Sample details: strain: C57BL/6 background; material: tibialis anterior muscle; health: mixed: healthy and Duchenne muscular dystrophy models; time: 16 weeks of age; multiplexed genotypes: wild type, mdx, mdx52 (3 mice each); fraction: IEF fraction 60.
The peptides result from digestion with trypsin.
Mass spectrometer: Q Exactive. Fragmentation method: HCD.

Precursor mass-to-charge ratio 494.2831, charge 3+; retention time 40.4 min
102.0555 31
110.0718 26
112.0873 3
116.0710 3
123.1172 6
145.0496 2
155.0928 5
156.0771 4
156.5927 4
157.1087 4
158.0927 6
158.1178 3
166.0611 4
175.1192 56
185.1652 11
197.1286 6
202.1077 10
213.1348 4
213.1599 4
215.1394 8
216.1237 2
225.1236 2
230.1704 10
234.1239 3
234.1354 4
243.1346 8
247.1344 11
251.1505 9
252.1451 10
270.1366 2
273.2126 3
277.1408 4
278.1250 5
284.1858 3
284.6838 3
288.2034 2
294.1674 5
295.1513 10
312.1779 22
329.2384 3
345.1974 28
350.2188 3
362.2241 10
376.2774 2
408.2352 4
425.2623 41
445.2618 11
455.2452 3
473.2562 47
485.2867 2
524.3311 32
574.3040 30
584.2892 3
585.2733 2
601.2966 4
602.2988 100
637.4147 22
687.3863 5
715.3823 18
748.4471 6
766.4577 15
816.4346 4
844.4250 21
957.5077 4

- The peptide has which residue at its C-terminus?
  Arginine (R)

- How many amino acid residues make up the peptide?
  Peptide length = 10 residues.

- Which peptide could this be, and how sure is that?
  (+229.16)-DQEIELVIHR (confidence 99%)

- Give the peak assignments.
  immonium E 102.0555, immonium H 110.0718, immonium R-NH3 112.0873, y_2(2+) 156.5927, y_1-H2O 157.1087, y_1-NH3 158.0927, y_1 175.1192, internal-LV-CO 185.1652, y_3(2+) 213.1348, internal-LV 213.1599, internal-EI-CO 215.1394, internal-EI-H2O 225.1236, tag ion 230.1704, internal-EI 243.1346, internal-IH 251.1505, y_2-H2O 294.1674, y_2-NH3 295.1513, y_2 312.1779, b_1 345.1974, internal-VIH 350.2188, y_3-NH3 408.2352, y_3 425.2623, a_2 445.2618, b_2-H2O 455.2452, b_2 473.2562, y_4 524.3311, a_3 574.3040, b_3-H2O 584.2892, b_3-NH3 585.2733, b_3 602.2988, y_5 637.4147, a_4 687.3863, b_4 715.3823, y_6-H2O 748.4471, y_6 766.4577, a_5 816.4346, b_5 844.4250, b_6 957.5077

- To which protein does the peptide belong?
  Centrosomal protein of 131 kDa (Cep131, Q62036), residues 874 to 883.

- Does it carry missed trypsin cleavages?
  None present.

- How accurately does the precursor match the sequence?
  Taking 494.2822 as the calculated m/z, the error equals +1.8 ppm.